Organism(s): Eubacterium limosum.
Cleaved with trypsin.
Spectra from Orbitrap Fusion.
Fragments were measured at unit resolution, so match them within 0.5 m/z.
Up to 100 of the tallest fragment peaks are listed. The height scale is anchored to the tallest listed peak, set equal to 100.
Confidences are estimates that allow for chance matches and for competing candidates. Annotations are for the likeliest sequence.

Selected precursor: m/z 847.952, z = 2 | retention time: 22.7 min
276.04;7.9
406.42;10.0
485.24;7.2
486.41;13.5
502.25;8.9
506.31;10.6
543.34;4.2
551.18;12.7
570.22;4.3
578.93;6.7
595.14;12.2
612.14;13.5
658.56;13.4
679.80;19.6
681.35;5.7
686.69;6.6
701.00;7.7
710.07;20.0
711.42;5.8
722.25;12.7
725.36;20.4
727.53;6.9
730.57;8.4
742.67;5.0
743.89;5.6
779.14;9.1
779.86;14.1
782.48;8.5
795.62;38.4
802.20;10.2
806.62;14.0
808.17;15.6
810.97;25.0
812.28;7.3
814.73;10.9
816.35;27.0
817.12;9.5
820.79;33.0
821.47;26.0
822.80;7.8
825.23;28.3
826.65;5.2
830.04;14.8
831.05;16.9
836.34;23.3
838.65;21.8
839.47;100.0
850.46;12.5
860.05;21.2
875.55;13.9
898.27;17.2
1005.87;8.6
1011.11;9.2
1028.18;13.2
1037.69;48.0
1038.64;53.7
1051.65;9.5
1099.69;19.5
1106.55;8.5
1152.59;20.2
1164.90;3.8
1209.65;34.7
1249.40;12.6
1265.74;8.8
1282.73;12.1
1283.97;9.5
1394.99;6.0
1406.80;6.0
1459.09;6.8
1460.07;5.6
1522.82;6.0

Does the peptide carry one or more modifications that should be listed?
No.

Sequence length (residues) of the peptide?
Its length is 16 residues.

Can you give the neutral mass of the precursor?
1693.889 Da, which is the difference m/z − 1.00728 multiplied by 2.

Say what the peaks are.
[(276.04, "y2"), (486.41, "y4"), (543.34, "b5"), (658.56, "b6"), (727.53, "a7"), (782.48, "y7"), (821.47, "y8-18"), (839.47, "y8"), (1037.69, "y10"), (1152.59, "y11"), (1209.65, "b12"), (1265.74, "y12"), (1522.82, "y14")]

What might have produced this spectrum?
1. ATKELDPTGPAQPIEK | confident